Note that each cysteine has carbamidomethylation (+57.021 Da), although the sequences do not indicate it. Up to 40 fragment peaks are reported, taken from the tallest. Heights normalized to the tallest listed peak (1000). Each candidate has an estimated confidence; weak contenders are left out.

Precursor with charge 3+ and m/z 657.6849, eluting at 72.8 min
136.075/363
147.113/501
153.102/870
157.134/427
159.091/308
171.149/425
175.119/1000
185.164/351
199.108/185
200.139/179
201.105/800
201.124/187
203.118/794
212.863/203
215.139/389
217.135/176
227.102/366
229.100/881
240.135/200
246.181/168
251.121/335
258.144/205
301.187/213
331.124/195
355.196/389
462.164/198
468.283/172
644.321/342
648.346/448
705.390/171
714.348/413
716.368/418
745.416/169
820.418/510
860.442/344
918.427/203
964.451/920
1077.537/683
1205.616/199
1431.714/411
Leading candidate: VVPMLPEKISNDLCSLR
Match probability: 0.90
Molecular formula: C85H147N23O26S2
Calculated monoisotopic mass: 1970.0329 Da
Mass error: -0.0 ppm
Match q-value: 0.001
Precursor neutral mass: 1970.033 Da
Residues whose order the peaks leave open: V1-L5, P6-E7, S10-D12, L13-L16
Annotated peaks: [(171.149, "a2"), (175.119, "y1"), (355.196, "int(PEK)"), (468.283, "int(LPEK)"), (648.346, "y5"), (716.368, "y12 2+"), (964.451, "y8"), (1077.537, "y9"), (1205.616, "y10"), (1431.714, "y12")]

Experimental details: The analysed material came from Hyphomicrobium sp. MC8b. Sample conditions: strain: MC8b; material: cells; medium: mineral minimal medium; time: exponential phase; genome: PRJEB40967. Proteins were subjected to digestion with trypsin. MS/MS acquired on Q Exactive HF.